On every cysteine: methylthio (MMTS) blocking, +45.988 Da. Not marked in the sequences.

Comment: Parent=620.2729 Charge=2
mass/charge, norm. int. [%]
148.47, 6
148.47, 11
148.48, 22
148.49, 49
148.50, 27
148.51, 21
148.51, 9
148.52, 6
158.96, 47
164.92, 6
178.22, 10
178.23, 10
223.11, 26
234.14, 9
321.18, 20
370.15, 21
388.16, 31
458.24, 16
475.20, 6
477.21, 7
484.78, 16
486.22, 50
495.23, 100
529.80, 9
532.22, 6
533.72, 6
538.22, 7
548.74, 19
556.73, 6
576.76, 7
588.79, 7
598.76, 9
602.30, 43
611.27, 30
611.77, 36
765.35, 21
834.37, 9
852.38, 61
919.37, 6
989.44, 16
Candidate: SYHSGSYHSSK
Certainty: high, 99%
Close rivals: nothing close
PTMs: none; Chemical formula: C53H74N16O19; Precursor error: -0.3 ppm; Intensity explained: 58%; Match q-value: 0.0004; Observed mass: 1238.531 Da
Peak labels:
mz,ion
234.14,y2
321.18,y3
458.24,y4
765.35,y7
852.38,y8
989.44,y9
495.23,y9(2+)
576.76,y10(2+)
388.16,b3
475.20,b4
532.22,b5
919.37,b8
834.37,y8-H2O
486.22,y9-H2O(2+)
370.15,b3-H2O
538.22,b10-H2O(2+)
223.11,a2
611.27,parent-H2O(2+)
611.77,parent-H2O(2+) isotope

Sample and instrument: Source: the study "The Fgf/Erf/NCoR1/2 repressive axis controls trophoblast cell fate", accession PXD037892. Sample from Mus musculus. Conditions of this sample: strain: TSGFP trophoblast stem cell line; material: trophoblast stem cells; genotype: Tbl1x-3xFlag overexpression; treatment: PD0325901; dose: 3 µM; extract: anti-FLAG co-immunoprecipitation of nuclear extract, on-bead digest; method: Orbitrap Fusion Lumos. Protease: trypsin. The data were collected using HCD fragmentation.